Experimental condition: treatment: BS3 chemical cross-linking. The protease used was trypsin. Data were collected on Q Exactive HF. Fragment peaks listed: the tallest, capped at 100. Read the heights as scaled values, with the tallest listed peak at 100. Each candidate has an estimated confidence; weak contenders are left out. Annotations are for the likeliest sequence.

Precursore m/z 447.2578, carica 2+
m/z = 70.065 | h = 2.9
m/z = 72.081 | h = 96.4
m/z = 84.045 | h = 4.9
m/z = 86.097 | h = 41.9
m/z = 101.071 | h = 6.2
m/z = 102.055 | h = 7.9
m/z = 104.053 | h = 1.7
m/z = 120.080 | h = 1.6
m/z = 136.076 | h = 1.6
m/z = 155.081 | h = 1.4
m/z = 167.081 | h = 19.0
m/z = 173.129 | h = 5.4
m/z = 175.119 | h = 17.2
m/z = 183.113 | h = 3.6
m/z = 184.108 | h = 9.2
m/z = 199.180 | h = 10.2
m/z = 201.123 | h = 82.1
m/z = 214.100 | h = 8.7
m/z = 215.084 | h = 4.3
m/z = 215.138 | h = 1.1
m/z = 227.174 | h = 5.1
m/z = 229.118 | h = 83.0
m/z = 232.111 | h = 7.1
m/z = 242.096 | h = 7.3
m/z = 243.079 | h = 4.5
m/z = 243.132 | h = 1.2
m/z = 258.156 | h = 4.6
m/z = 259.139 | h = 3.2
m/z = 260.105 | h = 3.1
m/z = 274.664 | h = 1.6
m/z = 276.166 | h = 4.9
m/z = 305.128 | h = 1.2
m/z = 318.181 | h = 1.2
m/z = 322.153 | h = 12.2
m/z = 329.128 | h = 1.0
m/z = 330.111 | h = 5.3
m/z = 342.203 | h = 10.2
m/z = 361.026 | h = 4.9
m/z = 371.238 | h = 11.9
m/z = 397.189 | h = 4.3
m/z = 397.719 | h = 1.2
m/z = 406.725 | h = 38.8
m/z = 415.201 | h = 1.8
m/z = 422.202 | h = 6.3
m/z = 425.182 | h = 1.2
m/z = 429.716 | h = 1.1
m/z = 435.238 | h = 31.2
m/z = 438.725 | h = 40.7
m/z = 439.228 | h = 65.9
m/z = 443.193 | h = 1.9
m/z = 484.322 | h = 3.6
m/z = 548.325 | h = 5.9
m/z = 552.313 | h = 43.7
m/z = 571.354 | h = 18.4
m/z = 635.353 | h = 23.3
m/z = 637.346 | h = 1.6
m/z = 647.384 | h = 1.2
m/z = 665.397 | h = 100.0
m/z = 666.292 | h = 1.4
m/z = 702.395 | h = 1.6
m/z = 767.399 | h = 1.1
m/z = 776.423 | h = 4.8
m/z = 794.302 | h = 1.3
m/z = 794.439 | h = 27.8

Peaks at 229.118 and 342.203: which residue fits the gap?
The two peaks differ by 113.085; this matches leucine or isoleucine (L/I), residue mass 113.084.

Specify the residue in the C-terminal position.
Residue: arginine (R).

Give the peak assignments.
175.119 y(1)
276.166 y(2)
439.228 y(3)
552.313 y(4)
665.397 y(5)
794.439 y(6)
397.719 y(6)++
229.118 b(2)
342.203 b(3)
258.156 y(2)-H2O
259.139 y(2)-NH3
422.202 y(3)-NH3
647.384 y(5)-H2O
776.423 y(6)-H2O
201.123 a(2)
199.180 internal LI-CO
215.138 internal EL-CO
227.174 internal LI
243.132 internal EL
72.081 imm(V)
84.045 imm(E-H2O)
86.097 imm(L/I)
102.055 imm(E)
136.076 imm(Y)

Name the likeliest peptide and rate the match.
VELIYTR
Conf.: 99%

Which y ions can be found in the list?
y1, y2, y3, y4, y5 and y6.

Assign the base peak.
The ion y(5) gives the peak at m/z 665.397; it corresponds to the last 5 residues (LIYTR), charge 1+.

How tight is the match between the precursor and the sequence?
Calculated m/z 447.2582 implies an error of -0.9 ppm.

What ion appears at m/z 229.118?
For m/z 229.118, the assignment is b(2): the first 2 residues (VE), charge 1+.